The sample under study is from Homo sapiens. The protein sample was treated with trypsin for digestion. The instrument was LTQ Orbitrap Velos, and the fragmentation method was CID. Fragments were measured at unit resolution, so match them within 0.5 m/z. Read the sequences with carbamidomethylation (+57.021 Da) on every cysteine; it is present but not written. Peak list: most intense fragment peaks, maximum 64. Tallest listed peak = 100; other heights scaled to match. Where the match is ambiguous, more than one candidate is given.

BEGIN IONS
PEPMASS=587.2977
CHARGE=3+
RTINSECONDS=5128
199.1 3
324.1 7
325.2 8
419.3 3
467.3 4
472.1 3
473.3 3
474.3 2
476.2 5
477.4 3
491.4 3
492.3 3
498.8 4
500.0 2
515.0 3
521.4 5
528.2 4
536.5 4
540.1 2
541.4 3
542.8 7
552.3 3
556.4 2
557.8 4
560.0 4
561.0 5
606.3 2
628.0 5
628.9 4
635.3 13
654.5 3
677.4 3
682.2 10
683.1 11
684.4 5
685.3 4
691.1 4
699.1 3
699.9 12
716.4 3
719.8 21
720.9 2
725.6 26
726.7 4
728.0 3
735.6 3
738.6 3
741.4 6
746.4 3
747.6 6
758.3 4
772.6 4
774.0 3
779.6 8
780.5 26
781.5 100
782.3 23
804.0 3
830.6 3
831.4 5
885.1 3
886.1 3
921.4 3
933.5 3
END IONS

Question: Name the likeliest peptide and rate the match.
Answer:
  VVYENAYGQFIGPHR[+10.0083] | 99%

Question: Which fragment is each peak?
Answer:
b(2) 199.1
y(3) 419.3
y(4) 476.2
b(4) 491.4
y(11)^2 635.3
y(12)^2 699.9
b(13)^2 719.8
b(14)-18^2 779.6
y(13)^2 781.5
y(8) 921.4

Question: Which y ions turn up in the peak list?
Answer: y3, y4, y8, y11, y12 and y13.

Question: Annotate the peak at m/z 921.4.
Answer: The identity of the m/z 921.4 peak is y(8): the last 8 residues (GQFIGPHR), charge 1+.

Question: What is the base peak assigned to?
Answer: The peak at m/z 781.5 is the ion y(13)^2, which here means the last 13 residues (YENAYGQFIGPHR), charge 2+.